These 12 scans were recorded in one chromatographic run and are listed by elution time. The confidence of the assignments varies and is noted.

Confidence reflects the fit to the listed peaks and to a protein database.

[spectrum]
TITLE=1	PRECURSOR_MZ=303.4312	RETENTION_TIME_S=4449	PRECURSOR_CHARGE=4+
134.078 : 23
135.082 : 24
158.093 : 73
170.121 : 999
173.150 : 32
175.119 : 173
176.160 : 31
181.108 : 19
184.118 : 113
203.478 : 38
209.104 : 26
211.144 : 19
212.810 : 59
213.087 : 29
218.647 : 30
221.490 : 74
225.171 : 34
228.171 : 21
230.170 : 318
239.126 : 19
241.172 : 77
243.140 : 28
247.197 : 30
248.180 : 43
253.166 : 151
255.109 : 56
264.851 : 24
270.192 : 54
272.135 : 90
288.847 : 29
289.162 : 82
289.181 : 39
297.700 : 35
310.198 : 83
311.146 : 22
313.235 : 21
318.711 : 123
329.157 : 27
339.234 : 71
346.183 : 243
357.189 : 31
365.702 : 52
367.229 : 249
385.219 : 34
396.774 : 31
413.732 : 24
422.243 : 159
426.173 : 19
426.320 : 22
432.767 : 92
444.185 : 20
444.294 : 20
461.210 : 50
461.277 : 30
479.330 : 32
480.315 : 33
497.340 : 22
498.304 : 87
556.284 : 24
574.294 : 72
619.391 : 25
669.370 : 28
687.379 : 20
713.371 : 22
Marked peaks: 175.119 is y1, 289.162 is y2, 346.183 is y3, 461.210 is y4, 574.294 is y5, 365.702 is y6^2+, 422.243 is y7^2+, 367.229 is b1, 184.118 is b1^2+, 480.315 is b2, 318.711 is b3^2+, 212.810 is b3^3+, 432.767 is b5^2+, 288.847 is b5^3+, 461.277 is b6^2+, 158.093 is y1-NH3, 272.135 is y2-NH3, 329.157 is y3-NH3, 444.185 is y4-NH3, 556.284 is y5-H2O, 713.371 is y6-NH3, 357.189 is y6-NH3^2+, 413.732 is y7-NH3^2+, 619.391 is b3-NH3, 310.198 is b3-NH3^2+, 339.234 is a1, 270.192 is int. LR, 385.219 is int. RLD, 498.304 is int. LRLD, 230.170 is intact tag, 289.181 is b5^3+ isotope
Leading candidate: [+229.1629]-HLRLDGNR isolated at M+1 (secure)
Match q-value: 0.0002

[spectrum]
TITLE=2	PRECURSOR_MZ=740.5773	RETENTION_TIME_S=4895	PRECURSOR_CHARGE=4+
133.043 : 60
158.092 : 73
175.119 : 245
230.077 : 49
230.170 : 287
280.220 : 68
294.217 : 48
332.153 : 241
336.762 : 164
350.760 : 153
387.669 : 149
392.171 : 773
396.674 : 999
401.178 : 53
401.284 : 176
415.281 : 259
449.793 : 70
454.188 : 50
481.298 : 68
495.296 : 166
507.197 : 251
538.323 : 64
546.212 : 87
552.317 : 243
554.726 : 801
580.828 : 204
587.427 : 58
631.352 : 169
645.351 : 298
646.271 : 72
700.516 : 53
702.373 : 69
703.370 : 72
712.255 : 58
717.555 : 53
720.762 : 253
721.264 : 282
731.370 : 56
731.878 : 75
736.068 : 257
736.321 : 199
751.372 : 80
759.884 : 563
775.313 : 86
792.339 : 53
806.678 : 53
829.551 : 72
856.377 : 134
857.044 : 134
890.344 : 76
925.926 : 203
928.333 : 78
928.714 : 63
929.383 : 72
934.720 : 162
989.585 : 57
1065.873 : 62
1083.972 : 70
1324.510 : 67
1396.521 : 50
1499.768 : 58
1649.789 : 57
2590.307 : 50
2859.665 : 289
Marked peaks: 175.119 is y1, 392.171 is y3, 507.197 is y4, 332.153 is y5^2+, 792.339 is y6, 396.674 is y6^2+, 454.188 is y7^2+, 554.726 is y9^2+, 720.762 is y12^2+, 928.333 is y16^2+, 587.427 is b1, 294.217 is b1^2+, 700.516 is b2, 350.760 is b2^2+, 829.551 is b3, 415.281 is b3^2+, 989.585 is b4, 495.296 is b4^2+, 552.317 is b5^2+, 580.828 is b6^2+, 645.351 is b7^2+, 702.373 is b8^2+, 759.884 is b9^2+, 925.926 is b12^2+, 1083.972 is b15^2+, 856.377 is b18^3+, 158.092 is y1-NH3, 646.271 is y5-NH3, 775.313 is y6-NH3, 387.669 is y6-H2O^2+, 890.344 is y7-NH3, 546.212 is y9-NH3^2+, 712.255 is y12-NH3^2+, 751.372 is b9-NH3^2+, 736.068 is precursor-NH3^4+, 230.077 is int. ND, 401.178 is int. DER, 133.043 is Imm-C(cam), 230.170 is intact tag, 721.264 is y12^2+ isotope, 736.321 is precursor-NH3^4+ isotope
Leading candidate: [+229.1629]-K[+229.1629]LEC[+57.0215]NGENDC[+57.0215]GDNSDERDC[+57.0215]GR isolated at M+1 (secure)
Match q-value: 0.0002

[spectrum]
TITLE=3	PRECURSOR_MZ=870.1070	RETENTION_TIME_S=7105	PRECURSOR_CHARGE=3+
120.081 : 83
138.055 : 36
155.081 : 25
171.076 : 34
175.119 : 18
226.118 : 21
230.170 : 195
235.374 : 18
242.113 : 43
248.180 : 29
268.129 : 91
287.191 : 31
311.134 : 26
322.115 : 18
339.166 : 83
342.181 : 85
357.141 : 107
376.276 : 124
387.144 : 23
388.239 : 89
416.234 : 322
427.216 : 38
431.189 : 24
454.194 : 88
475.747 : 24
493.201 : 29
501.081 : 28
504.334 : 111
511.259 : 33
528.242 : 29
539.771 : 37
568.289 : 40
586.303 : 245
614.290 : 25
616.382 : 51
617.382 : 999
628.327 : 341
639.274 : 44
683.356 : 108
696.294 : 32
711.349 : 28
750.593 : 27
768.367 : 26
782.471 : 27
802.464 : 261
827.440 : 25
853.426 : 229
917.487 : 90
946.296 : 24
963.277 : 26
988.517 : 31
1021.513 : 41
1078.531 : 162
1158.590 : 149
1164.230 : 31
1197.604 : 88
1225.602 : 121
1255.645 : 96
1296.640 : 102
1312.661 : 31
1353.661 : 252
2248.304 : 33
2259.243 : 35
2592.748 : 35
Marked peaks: 376.276 is y1, 504.334 is y3, 617.382 is y4, 802.464 is y6, 917.487 is y7, 988.517 is y8, 1158.590 is y10, 1255.645 is y11, 628.327 is y11^2+, 1312.661 is y12, 287.191 is b1, 416.234 is b2, 586.303 is b4, 683.356 is b5, 853.426 is b7, 1021.513 is b9, 1078.531 is b10, 1225.602 is b11, 1296.640 is b12, 1353.661 is b13, 568.289 is b4-H2O, 388.239 is a2, 1197.604 is a11, 155.081 is int. GP, 171.076 is int. P[+15.9949]G, 226.118 is int. GPA, 242.113 is int. QP[+15.9949], 268.129 is int. P[+15.9949]GP, 339.166 is int. P[+15.9949]GPA, 357.141 is int. P[+15.9949]GAD, 454.194 is int. PP[+15.9949]GAD, 120.081 is Imm-F, 230.170 is intact tag
Leading candidate: [+229.1629]-GEP[+15.9949]GPP[+15.9949]GPAGFAGPP[+15.9949]GADGQP[+15.9949]GAK[+229.1629] (favoured)

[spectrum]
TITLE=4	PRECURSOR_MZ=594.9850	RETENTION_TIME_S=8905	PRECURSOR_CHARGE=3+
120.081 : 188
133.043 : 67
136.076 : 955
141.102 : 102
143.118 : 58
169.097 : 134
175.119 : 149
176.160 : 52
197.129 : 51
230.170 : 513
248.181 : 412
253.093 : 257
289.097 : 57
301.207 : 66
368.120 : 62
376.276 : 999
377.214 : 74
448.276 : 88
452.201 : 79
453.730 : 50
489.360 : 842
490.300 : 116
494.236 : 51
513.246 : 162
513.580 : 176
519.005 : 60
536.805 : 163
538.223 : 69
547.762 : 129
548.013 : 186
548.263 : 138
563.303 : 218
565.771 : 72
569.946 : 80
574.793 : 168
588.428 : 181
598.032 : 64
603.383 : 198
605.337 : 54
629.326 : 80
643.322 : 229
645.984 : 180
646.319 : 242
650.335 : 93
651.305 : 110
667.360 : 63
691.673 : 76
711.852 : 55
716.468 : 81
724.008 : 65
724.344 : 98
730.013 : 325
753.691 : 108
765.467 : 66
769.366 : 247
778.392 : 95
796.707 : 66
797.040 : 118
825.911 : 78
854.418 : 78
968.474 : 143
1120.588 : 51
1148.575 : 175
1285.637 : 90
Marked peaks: 175.119 is y1, 377.214 is y3, 490.300 is y4, 603.383 is y5, 716.468 is y6, 301.207 is b1, 448.276 is b2, 563.303 is b3, 650.335 is b4, 778.392 is b5, 120.081 is Imm-F, 133.043 is Imm-C(cam), 230.170 is intact tag
Leading candidate: [+229.1629]-AFDSQC[+57.0215]QILLTTR isolated at M+1 (probable)
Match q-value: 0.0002

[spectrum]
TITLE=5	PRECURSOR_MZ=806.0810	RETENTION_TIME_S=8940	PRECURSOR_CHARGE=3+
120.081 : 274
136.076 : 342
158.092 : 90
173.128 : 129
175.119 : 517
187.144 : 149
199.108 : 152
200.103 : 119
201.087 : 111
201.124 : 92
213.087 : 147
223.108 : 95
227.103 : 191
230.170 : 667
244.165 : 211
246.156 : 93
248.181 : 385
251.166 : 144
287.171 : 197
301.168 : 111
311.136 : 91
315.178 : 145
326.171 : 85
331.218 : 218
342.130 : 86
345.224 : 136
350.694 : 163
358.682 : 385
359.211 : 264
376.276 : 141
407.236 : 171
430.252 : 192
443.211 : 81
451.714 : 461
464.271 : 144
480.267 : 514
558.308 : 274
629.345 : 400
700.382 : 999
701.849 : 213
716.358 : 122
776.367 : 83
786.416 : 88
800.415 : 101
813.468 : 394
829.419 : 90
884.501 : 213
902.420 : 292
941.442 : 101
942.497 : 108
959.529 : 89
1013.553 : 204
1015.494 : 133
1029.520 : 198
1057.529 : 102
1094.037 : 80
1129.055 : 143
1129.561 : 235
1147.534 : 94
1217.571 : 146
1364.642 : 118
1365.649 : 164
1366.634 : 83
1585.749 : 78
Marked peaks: 175.119 is y1, 246.156 is y2, 345.224 is y3, 251.166 is y4^2+, 959.529 is y8, 480.267 is y8^2+, 701.849 is y12^2+, 359.211 is b1, 430.252 is b2, 558.308 is b3, 629.345 is b4, 700.382 is b5, 813.468 is b6, 884.501 is b7, 1013.553 is b8, 158.092 is y1-NH3, 350.694 is y6-NH3^2+, 829.419 is y7-NH3, 942.497 is y8-NH3, 1057.529 is y9-NH3, 1585.749 is y14-NH3, 331.218 is a1, 200.103 is int. AQ, 201.087 is int. AE, 230.170 is intact tag
Leading candidate: [+229.1629]-EAQAALAEAQEDLESERVAR isolated at M+1 (secure)
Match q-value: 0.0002

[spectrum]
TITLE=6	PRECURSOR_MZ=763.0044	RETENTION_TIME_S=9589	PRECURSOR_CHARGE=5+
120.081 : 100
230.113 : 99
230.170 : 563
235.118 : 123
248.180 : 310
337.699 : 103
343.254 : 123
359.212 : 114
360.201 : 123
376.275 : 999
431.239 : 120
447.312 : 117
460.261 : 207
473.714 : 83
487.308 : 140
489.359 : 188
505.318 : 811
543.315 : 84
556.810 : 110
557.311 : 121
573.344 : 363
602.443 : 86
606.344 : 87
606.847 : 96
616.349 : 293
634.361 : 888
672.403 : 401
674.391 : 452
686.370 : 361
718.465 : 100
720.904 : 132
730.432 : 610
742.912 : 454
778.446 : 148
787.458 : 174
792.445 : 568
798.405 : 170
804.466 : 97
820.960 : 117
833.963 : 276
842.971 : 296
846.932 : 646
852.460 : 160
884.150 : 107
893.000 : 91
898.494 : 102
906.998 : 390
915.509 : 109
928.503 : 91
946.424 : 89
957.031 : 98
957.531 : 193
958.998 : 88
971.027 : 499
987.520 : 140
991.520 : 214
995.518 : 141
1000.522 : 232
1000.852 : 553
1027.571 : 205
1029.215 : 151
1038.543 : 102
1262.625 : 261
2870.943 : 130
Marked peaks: 376.275 is y1, 505.318 is y2, 634.361 is y3, 804.466 is y5, 1262.625 is y9, 359.212 is b1, 460.261 is b2, 573.344 is b3, 674.391 is b4, 987.520 is b7, 686.370 is b10^2+, 742.912 is b11^2+, 792.445 is b12^2+, 842.971 is b13^2+, 906.998 is b14^2+, 971.027 is b15^2+, 1027.571 is b16^2+, 487.308 is y2-H2O, 616.349 is y3-H2O, 833.963 is b13-H2O^2+, 230.113 is int. TQ, 235.118 is int. PH, 230.170 is intact tag
Leading candidate: [+229.1629]-ETLTPSELRDLVTQQLPHLM[+15.9949]PSNC[+57.0215]GLEEK[+229.1629] isolated at M+1 (favoured); else [+229.1629]-ETLTPSELRDLVTQQLP[+15.9949]HLMPSNC[+57.0215]GLEEK[+229.1629] isolated at M+1 (outside chance)

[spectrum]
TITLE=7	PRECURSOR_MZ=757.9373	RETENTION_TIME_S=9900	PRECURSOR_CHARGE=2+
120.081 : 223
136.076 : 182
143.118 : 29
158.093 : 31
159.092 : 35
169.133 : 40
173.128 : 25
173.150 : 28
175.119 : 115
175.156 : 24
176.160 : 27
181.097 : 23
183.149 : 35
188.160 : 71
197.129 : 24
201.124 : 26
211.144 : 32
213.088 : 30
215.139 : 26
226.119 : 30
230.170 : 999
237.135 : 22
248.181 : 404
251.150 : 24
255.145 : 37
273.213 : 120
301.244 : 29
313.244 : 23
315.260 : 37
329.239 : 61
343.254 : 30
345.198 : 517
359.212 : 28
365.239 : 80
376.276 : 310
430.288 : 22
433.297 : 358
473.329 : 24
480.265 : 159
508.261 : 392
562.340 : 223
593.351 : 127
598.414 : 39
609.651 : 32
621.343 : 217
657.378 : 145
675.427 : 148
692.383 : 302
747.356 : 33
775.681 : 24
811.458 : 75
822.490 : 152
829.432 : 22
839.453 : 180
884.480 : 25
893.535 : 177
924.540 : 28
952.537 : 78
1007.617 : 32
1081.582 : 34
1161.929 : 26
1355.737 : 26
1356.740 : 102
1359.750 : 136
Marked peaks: 376.276 is y1, 433.297 is y2, 562.340 is y3, 675.427 is y4, 822.490 is y5, 893.535 is y6, 345.198 is b1, 508.261 is b2, 621.343 is b3, 692.383 is b4, 839.453 is b5, 952.537 is b6, 1081.582 is b7, 480.265 is a2, 593.351 is a3, 811.458 is a5, 924.540 is a6, 120.081 is Imm-F, 136.076 is Imm-Y, 230.170 is intact tag
Leading candidate: [+229.1629]-DYIAFIEGK[+229.1629] isolated at M+1 (secure)
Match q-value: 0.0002

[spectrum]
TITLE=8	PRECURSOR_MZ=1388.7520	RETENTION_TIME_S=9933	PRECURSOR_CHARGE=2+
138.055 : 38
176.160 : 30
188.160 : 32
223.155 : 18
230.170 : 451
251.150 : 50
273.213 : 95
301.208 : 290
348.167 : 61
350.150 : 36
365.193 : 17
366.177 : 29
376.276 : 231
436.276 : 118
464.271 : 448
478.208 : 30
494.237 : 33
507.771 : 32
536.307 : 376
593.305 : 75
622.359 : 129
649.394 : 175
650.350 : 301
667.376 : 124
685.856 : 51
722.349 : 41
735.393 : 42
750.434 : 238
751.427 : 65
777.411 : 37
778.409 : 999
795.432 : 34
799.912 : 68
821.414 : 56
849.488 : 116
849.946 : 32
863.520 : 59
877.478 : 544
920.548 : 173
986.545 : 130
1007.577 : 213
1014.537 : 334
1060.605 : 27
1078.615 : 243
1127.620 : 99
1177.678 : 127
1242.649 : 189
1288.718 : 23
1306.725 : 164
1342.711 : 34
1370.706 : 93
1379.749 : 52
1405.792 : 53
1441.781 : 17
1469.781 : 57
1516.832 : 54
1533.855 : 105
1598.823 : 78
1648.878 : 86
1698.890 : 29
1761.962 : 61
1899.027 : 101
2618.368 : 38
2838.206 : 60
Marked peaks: 376.276 is y1, 536.307 is y2, 649.394 is y3, 750.434 is y4, 863.520 is y5, 920.548 is y6, 1007.577 is y7, 1078.615 is y8, 1177.678 is y9, 1306.725 is y10, 1405.792 is y11, 1533.855 is y12, 1648.878 is y13, 1761.962 is y14, 1899.027 is y15, 301.208 is b1, 464.271 is b2, 650.350 is b3, 778.409 is b4, 877.478 is b5, 1014.537 is b6, 1127.620 is b7, 1242.649 is b8, 1370.706 is b9, 1469.781 is b10, 735.393 is b10^2+, 1598.823 is b11, 799.912 is b11^2+, 1060.605 is y8-H2O, 1288.718 is y10-H2O, 1516.832 is y12-NH3, 273.213 is a1, 436.276 is a2, 622.359 is a3, 849.488 is a5, 986.545 is a6, 1342.711 is a9, 1441.781 is a10, 1379.749 is precursor-NH3^2+, 223.155 is int. HL-CO, 251.150 is int. HL, 350.150 is int. YW, 365.193 is int. QVH, 366.177 is int. HLD, 478.208 is int. YWQ, 494.237 is int. HLDQ, 230.170 is intact tag
Leading candidate: [+229.1629]-AYWQVHLDQVEVASGLTLC[+57.0215]K[+229.1629] isolated at M+1 (secure)
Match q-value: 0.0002

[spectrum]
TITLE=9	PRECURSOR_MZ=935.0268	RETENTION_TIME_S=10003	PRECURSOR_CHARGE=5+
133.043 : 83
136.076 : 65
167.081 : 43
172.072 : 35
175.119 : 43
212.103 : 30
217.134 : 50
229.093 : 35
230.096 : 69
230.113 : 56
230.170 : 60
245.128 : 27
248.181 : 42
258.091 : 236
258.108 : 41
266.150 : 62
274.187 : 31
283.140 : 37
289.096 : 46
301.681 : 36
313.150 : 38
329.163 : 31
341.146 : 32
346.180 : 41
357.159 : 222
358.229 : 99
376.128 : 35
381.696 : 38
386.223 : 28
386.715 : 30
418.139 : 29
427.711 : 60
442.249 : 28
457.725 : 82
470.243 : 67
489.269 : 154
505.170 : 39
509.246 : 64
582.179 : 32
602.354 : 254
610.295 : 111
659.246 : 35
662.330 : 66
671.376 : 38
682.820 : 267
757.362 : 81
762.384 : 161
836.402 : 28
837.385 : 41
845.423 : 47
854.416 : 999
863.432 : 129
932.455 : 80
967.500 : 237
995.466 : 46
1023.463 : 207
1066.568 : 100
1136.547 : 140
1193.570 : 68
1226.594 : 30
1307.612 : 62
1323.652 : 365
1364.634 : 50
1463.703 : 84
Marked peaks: 175.119 is y1, 346.180 is y3, 509.246 is y4, 610.295 is y5, 757.362 is y6, 854.416 is y7, 427.711 is y7^2+, 967.500 is y8, 1066.568 is y9, 1226.594 is y10, 1323.652 is y11, 662.330 is y11^2+, 358.229 is b1, 489.269 is b2, 602.354 is b3, 762.384 is b4, 863.432 is b5, 1023.463 is b6, 1136.547 is b7, 1193.570 is b8, 1307.612 is b9, 1364.634 is b10, 1463.703 is b11, 836.402 is y7-H2O, 837.385 is y7-NH3, 845.423 is b5-H2O, 995.466 is a6, 172.072 is int. GN, 212.103 is int. TQ-H2O, 217.134 is int. PF-CO, 229.093 is int. GNG, 230.096 is int. PC[+57.0215]-CO, 230.113 is int. TQ, 245.128 is int. PF, 258.091 is int. PC[+57.0215], 258.108 is int. QE, 289.096 is int. C[+57.0215]Q, 357.159 is int. PC[+57.0215]V, 376.128 is int. SC[+57.0215]Q, 418.139 is int. C[+57.0215]QE, 470.243 is int. PC[+57.0215]VL, 505.170 is int. SC[+57.0215]QE, 133.043 is Imm-C(cam), 136.076 is Imm-Y, 230.170 is intact tag
Leading candidate: [+229.1629]-QMLC[+57.0215]TC[+57.0215]LGNGVSC[+57.0215]QETAVTQTYGGNSNGEPC[+57.0215]VLPFTYNGR isolated at M+1 (favoured); else [+229.1629]-QMLC[+57.0215]TC[+57.0215]LGNGVSC[+57.0215]QETAVTQTYGGNSN[+0.9840]GEPC[+57.0215]VLPFTYNGR (outside chance)

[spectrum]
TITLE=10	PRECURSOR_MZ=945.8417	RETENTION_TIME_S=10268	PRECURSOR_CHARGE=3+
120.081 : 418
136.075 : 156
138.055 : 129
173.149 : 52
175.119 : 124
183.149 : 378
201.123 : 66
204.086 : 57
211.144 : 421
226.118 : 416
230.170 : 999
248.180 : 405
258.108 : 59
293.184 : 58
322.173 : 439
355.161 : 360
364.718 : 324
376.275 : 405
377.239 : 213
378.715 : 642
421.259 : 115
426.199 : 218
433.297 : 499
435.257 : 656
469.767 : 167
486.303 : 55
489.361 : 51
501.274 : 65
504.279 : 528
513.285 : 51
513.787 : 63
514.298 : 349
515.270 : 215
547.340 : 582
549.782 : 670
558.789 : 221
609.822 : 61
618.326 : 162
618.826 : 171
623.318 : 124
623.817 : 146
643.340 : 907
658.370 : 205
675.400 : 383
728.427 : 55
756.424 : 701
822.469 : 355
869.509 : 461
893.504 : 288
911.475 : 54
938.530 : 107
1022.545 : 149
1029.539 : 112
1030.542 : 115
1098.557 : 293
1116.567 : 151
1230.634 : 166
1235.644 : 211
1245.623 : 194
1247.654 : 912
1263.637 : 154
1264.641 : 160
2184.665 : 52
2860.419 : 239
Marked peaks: 376.275 is y1, 433.297 is y2, 547.340 is y3, 675.400 is y4, 822.469 is y5, 893.504 is y6, 1022.545 is y7, 1247.654 is y9, 377.239 is b1, 514.298 is b2, 643.340 is b3, 322.173 is b3^2+, 756.424 is b4, 378.715 is b4^2+, 869.509 is b5, 435.257 is b5^2+, 1029.539 is b6, 515.270 is b6^2+, 1116.567 is b7, 558.789 is b7^2+, 1263.637 is b8, 658.370 is y4-NH3, 1230.634 is y9-NH3, 1030.542 is y16-H2O^2+, 1098.557 is b7-H2O, 549.782 is b7-H2O^2+, 1245.623 is b8-H2O, 623.318 is b8-H2O^2+, 486.303 is a2, 728.427 is a4, 1235.644 is a8, 183.149 is int. PL-CO, 211.144 is int. PL, 226.118 is int. PQ, 258.108 is int. QE, 355.161 is int. PQE, 426.199 is int. PQEA, 120.081 is Imm-F, 230.170 is intact tag, 623.817 is b8-H2O^2+ isotope, 1264.641 is b8 isotope
Leading candidate: [+229.1629]-FHEILC[+57.0215]SFPLIPQEAFQNGK[+229.1629] isolated at M+2 (secure)
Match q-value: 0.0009

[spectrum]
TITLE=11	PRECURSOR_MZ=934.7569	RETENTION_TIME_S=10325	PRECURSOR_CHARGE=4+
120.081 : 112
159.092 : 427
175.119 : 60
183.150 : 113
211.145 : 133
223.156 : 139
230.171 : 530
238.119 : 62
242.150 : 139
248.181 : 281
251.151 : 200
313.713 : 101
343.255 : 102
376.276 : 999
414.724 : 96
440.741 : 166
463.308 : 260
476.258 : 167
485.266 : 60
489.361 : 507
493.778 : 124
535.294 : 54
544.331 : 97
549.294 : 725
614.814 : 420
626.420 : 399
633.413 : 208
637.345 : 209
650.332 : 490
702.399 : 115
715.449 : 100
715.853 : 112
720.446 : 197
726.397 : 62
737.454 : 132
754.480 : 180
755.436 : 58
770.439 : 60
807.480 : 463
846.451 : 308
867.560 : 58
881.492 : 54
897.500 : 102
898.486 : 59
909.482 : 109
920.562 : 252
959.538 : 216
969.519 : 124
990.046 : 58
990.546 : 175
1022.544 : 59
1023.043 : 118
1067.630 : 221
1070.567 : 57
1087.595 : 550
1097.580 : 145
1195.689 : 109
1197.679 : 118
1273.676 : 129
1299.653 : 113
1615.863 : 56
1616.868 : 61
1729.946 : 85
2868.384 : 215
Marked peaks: 376.276 is y1, 489.361 is y2, 626.420 is y3, 313.713 is y3^2+, 754.480 is y4, 867.560 is y5, 1197.679 is y8, 343.255 is b1, 544.331 is b3, 702.399 is b5, 846.451 is b7, 959.538 is b8, 1087.595 is b9, 1273.676 is b10, 1615.863 is b14, 990.046 is b17^2+, 737.454 is y4-NH3, 1070.567 is b9-NH3, 242.150 is int. GAL, 159.092 is Imm-W, 230.171 is intact tag, 990.546 is b17^2+ isotope, 1616.868 is b14 isotope
Leading candidate: [+229.1629]-LSNTGSGLQWLTGALHLC[+57.0215]SPLTSQDIQHLK[+229.1629] isolated at M+2 (secure)
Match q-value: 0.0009

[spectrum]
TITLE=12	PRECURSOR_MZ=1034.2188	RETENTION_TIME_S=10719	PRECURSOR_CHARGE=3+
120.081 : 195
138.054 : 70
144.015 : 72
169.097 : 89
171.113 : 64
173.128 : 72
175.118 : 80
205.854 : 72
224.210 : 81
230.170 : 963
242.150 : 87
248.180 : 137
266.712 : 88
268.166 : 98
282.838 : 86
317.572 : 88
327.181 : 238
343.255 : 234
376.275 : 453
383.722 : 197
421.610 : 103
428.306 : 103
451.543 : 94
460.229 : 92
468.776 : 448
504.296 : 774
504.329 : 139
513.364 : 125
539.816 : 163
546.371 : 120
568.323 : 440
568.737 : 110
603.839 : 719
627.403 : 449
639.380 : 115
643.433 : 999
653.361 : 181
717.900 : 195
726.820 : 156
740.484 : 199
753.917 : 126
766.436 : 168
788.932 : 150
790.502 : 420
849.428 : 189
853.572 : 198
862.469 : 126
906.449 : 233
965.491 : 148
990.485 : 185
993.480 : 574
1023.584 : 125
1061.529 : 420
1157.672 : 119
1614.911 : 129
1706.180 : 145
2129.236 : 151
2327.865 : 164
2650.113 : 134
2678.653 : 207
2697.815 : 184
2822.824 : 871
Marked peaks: 376.275 is y1, 504.329 is y2, 990.485 is y5, 1061.529 is y6, 653.361 is b5, 327.181 is b5^2+, 766.436 is b6, 383.722 is b6^2+, 468.776 is b8^2+, 504.296 is b9^2+, 539.816 is b10^2+, 568.323 is b11^2+, 603.839 is b12^2+, 717.900 is b14^2+, 788.932 is b16^2+, 862.469 is b17^2+, 242.150 is int. LGA, 120.081 is Imm-F, 230.170 is intact tag
Leading candidate: [+229.1629]-GATGHLLGAAGAVEAAFTTLAC[+57.0215]YYQK[+229.1629] isolated at M+1 (secure)
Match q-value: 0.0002

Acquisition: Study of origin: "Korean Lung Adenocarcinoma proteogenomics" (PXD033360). The origin of the sample is Homo sapiens. Sample conditions: material: lung tissue; clinical group: never-smoker lung adenocarcinoma without EGFR or ALK alteration; extract: tryptic peptides, high-pH reversed-phase fraction, global proteome; fraction: 24. The protease here was trypsin. Note that the data were acquired on Q Exactive with HCD fragmentation.